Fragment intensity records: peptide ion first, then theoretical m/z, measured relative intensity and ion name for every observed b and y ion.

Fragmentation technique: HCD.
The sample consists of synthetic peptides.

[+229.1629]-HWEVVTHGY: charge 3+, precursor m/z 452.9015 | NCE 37
    mass:182.081 | intensity:120 | annotation:y1
    mass:184.118 | intensity:50 | annotation:b1++
    mass:277.158 | intensity:150 | annotation:b2++
    mass:338.177 | intensity:60 | annotation:y6++
    mass:341.679 | intensity:230 | annotation:b3++
    mass:367.229 | intensity:1000 | annotation:b1
    mass:376.162 | intensity:270 | annotation:y3
    mass:391.213 | intensity:140 | annotation:b4++
    mass:440.748 | intensity:20 | annotation:b5++
    mass:477.209 | intensity:120 | annotation:y4
    mass:553.308 | intensity:210 | annotation:b2
    mass:576.278 | intensity:70 | annotation:y5
    mass:675.346 | intensity:50 | annotation:y6
    mass:682.351 | intensity:320 | annotation:b3
    mass:781.419 | intensity:160 | annotation:b4
    mass:804.389 | intensity:20 | annotation:y7
    mass:880.488 | intensity:30 | annotation:b5

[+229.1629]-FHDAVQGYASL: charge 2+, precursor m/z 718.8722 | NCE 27
    mass:132.102 | intensity:20 | annotation:y1
    mass:219.134 | intensity:120 | annotation:y2
    mass:290.171 | intensity:50 | annotation:y3
    mass:377.239 | intensity:10 | annotation:b1
    mass:400.219 | intensity:60 | annotation:b5++
    mass:453.234 | intensity:20 | annotation:y4
    mass:464.248 | intensity:320 | annotation:b6++
    mass:492.759 | intensity:1000 | annotation:b7++
    mass:510.256 | intensity:30 | annotation:y5
    mass:514.298 | intensity:30 | annotation:b2
    mass:574.290 | intensity:520 | annotation:b8++
    mass:609.809 | intensity:590 | annotation:b9++
    mass:629.324 | intensity:60 | annotation:b3
    mass:638.314 | intensity:50 | annotation:y6
    mass:653.325 | intensity:170 | annotation:b10++
    mass:700.362 | intensity:90 | annotation:b4
    mass:799.430 | intensity:210 | annotation:b5
    mass:927.489 | intensity:120 | annotation:b6
    mass:984.510 | intensity:70 | annotation:b7
    mass:1147.573 | intensity:50 | annotation:b8
    mass:1218.610 | intensity:30 | annotation:b9

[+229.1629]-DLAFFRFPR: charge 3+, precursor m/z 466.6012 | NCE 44
    mass:175.119 | intensity:410 | annotation:y1
    mass:272.172 | intensity:320 | annotation:y2
    mass:345.197 | intensity:1000 | annotation:b1
    mass:419.240 | intensity:240 | annotation:y3
    mass:458.281 | intensity:750 | annotation:b2
    mass:470.761 | intensity:50 | annotation:y7++
    mass:490.282 | intensity:100 | annotation:b6++
    mass:527.303 | intensity:260 | annotation:y8++
    mass:529.318 | intensity:760 | annotation:b3
    mass:676.387 | intensity:180 | annotation:b4
    mass:823.455 | intensity:40 | annotation:b5
    mass:869.478 | intensity:20 | annotation:y6

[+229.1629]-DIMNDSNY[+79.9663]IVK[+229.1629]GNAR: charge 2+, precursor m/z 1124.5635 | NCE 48
    mass:175.119 | intensity:110 | annotation:y1
    mass:246.156 | intensity:40 | annotation:y2
    mass:345.197 | intensity:1000 | annotation:b1
    mass:360.199 | intensity:20 | annotation:y3
    mass:417.220 | intensity:90 | annotation:y4
    mass:458.281 | intensity:180 | annotation:b2
    mass:589.322 | intensity:80 | annotation:b3
    mass:703.365 | intensity:50 | annotation:b4
    mass:774.478 | intensity:30 | annotation:y5
    mass:818.392 | intensity:90 | annotation:b5
    mass:873.547 | intensity:20 | annotation:y6
    mass:905.424 | intensity:20 | annotation:b6
    mass:1019.467 | intensity:40 | annotation:b7

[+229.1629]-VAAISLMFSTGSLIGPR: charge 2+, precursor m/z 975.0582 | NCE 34
    mass:175.119 | intensity:50 | annotation:y1
    mass:272.172 | intensity:40 | annotation:y2
    mass:329.193 | intensity:100 | annotation:y3
    mass:329.239 | intensity:770 | annotation:b1
    mass:400.276 | intensity:660 | annotation:b2
    mass:471.313 | intensity:1000 | annotation:b3
    mass:584.397 | intensity:580 | annotation:b4
    mass:671.429 | intensity:520 | annotation:b5
    mass:699.415 | intensity:80 | annotation:y7
    mass:784.513 | intensity:270 | annotation:b6
    mass:800.462 | intensity:50 | annotation:y8
    mass:887.495 | intensity:160 | annotation:y9
    mass:915.553 | intensity:210 | annotation:b7
    mass:1034.563 | intensity:270 | annotation:y10
    mass:1062.622 | intensity:100 | annotation:b8
    mass:1165.603 | intensity:460 | annotation:y11
    mass:1278.688 | intensity:320 | annotation:y12
    mass:1365.719 | intensity:570 | annotation:y13
    mass:1394.755 | intensity:50 | annotation:b12
    mass:1478.804 | intensity:310 | annotation:y14
    mass:1507.839 | intensity:60 | annotation:b13
    mass:1549.841 | intensity:220 | annotation:y15
    mass:1620.878 | intensity:410 | annotation:y16

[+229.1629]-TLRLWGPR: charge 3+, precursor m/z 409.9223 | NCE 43
    mass:136.589 | intensity:20 | annotation:y2++
    mass:175.119 | intensity:820 | annotation:y1
    mass:272.172 | intensity:280 | annotation:y2
    mass:300.705 | intensity:440 | annotation:b3++
    mass:329.193 | intensity:720 | annotation:y3
    mass:331.218 | intensity:1000 | annotation:b1
    mass:357.247 | intensity:50 | annotation:b4++
    mass:392.732 | intensity:30 | annotation:y6++
    mass:444.302 | intensity:440 | annotation:b2
    mass:449.275 | intensity:80 | annotation:y7++
    mass:450.287 | intensity:40 | annotation:b5++
    mass:478.798 | intensity:90 | annotation:b6++
    mass:515.273 | intensity:630 | annotation:y4
    mass:600.403 | intensity:30 | annotation:b3
    mass:628.357 | intensity:380 | annotation:y5

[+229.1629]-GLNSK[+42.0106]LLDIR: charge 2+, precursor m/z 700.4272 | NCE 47
    mass:175.119 | intensity:480 | annotation:y1
    mass:287.192 | intensity:140 | annotation:b1
    mass:288.203 | intensity:1000 | annotation:y2
    mass:400.276 | intensity:80 | annotation:b2
    mass:403.230 | intensity:20 | annotation:y3
    mass:514.319 | intensity:100 | annotation:b3
    mass:601.351 | intensity:110 | annotation:b4
    mass:629.398 | intensity:10 | annotation:y5
    mass:771.456 | intensity:130 | annotation:b5
    mass:884.540 | intensity:40 | annotation:b6
    mass:886.536 | intensity:10 | annotation:y7
    mass:1112.651 | intensity:20 | annotation:b8
    mass:1113.663 | intensity:20 | annotation:y9

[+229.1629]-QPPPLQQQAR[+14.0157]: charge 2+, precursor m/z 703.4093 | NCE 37
    mass:189.135 | intensity:110 | annotation:y1
    mass:260.172 | intensity:10 | annotation:y2
    mass:358.229 | intensity:1000 | annotation:b1
    mass:388.230 | intensity:10 | annotation:y3
    mass:427.746 | intensity:60 | annotation:y7++
    mass:455.282 | intensity:70 | annotation:b2
    mass:476.272 | intensity:290 | annotation:y8++
    mass:516.289 | intensity:30 | annotation:y4
    mass:524.799 | intensity:170 | annotation:y9++
    mass:644.347 | intensity:40 | annotation:y5
    mass:757.432 | intensity:30 | annotation:y6
    mass:762.471 | intensity:40 | annotation:b5
    mass:854.484 | intensity:120 | annotation:y7
    mass:890.530 | intensity:20 | annotation:b6
    mass:951.537 | intensity:140 | annotation:y8
    mass:1048.590 | intensity:650 | annotation:y9

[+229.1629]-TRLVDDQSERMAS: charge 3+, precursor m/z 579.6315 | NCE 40
    mass:106.050 | intensity:80 | annotation:y1
    mass:177.087 | intensity:70 | annotation:y2
    mass:244.163 | intensity:240 | annotation:b2++
    mass:300.705 | intensity:50 | annotation:b3++
    mass:308.127 | intensity:10 | annotation:y3
    mass:331.218 | intensity:30 | annotation:b1
    mass:350.239 | intensity:60 | annotation:b4++
    mass:407.753 | intensity:780 | annotation:b5++
    mass:464.229 | intensity:150 | annotation:y4
    mass:465.266 | intensity:1000 | annotation:b6++
    mass:487.319 | intensity:10 | annotation:b2
    mass:529.296 | intensity:170 | annotation:b7++
    mass:572.812 | intensity:180 | annotation:b8++
    mass:593.271 | intensity:80 | annotation:y5
    mass:637.333 | intensity:190 | annotation:b9++
    mass:680.303 | intensity:180 | annotation:y6
    mass:703.838 | intensity:20 | annotation:y12++
    mass:808.362 | intensity:280 | annotation:y7
    mass:814.498 | intensity:20 | annotation:b5
    mass:923.389 | intensity:160 | annotation:y8
    mass:929.525 | intensity:30 | annotation:b6
    mass:1038.416 | intensity:70 | annotation:y9
    mass:1137.484 | intensity:30 | annotation:y10
    mass:1250.568 | intensity:20 | annotation:y11